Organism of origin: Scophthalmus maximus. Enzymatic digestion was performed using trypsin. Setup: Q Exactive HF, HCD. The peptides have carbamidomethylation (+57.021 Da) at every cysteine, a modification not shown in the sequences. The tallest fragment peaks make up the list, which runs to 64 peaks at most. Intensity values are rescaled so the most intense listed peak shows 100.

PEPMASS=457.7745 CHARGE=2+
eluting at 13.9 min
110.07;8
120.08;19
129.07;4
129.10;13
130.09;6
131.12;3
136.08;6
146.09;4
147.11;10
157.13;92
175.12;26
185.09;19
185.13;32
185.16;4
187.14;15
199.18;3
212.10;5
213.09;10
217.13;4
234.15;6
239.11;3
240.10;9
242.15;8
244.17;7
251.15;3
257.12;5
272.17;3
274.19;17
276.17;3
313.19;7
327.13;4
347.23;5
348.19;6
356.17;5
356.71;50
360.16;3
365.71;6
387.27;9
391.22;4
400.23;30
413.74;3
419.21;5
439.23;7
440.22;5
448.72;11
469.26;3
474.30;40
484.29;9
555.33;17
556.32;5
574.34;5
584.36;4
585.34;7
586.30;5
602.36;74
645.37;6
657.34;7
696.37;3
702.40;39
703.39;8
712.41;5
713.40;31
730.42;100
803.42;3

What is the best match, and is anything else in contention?
1. ALQQSLVR - 0.99

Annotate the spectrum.
y6 at 730.42, a2 at 157.13, y5 at 602.36, y6-H2O++ at 356.71, y4 at 474.30, b2 at 185.13, y6-NH3 at 713.40, y1 at 175.12, y2 at 274.19, y3 at 387.27, int(LQ) at 242.15, b3 at 313.19, y5-NH3 at 585.34, y6++ at 365.71, y6-H2O at 712.41, int(QQ) at 257.12, y7-NH3++ at 413.74
Probable co-eluting peptide: DPFAHLSK (2+), giving y1 at 147.11, b2 at 213.09, y2 at 234.15, y3 at 347.23, b3 at 360.16, y4 at 484.29, y5 at 555.33